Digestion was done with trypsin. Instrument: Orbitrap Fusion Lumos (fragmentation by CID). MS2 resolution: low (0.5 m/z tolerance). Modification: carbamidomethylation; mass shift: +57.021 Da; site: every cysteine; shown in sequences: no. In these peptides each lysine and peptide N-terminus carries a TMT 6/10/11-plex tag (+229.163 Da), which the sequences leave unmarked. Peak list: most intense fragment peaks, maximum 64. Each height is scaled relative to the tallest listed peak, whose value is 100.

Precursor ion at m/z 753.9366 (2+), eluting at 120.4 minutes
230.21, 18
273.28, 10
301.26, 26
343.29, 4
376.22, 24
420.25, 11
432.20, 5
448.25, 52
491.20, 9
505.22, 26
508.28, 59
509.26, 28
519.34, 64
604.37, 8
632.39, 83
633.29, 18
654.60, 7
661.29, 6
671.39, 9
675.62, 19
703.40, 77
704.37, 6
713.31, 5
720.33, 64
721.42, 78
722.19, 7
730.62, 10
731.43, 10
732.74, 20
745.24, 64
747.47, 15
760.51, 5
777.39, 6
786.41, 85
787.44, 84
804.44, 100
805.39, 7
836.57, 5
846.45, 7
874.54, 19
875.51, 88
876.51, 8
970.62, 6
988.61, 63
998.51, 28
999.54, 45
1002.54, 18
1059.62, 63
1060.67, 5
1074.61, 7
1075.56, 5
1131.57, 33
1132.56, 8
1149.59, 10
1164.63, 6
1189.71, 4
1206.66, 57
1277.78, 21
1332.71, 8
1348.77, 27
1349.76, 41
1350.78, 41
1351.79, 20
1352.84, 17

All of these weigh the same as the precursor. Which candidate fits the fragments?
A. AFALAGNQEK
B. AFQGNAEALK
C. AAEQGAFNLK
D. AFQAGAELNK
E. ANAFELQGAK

Pick A, AFALAGNQEK. Count of matched b and y ions: 17 for A, 10 for B, 4 for C, 8 for D and 10 for E.

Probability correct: 99%
What each peak is: 804.44 is y5 | 875.51 is y6 | 632.39 is b4 | 703.40 is b5 | 519.34 is b3 | 745.24 is prec-H2O 2+ | 1059.62 is y8 | 988.61 is y7 | 1206.66 is y9 | 448.25 is b2 | 1131.57 is b9 | 301.26 is b1 | 505.22 is y2 | 376.22 is y1 | 874.54 is b7 | 1002.54 is b8 | 747.47 is y4 | 420.25 is a2 | 273.28 is a1 | 491.20 is a3 | 1132.56 is b9 isotope | 876.51 is y6 isotope | 604.37 is a4 | 805.39 is y5 isotope | 846.45 is a7 | 704.37 is b5 isotope | 970.62 is y7-H2O | 1060.67 is y8 isotope | 760.51 is b6 | 1189.71 is y9-NH3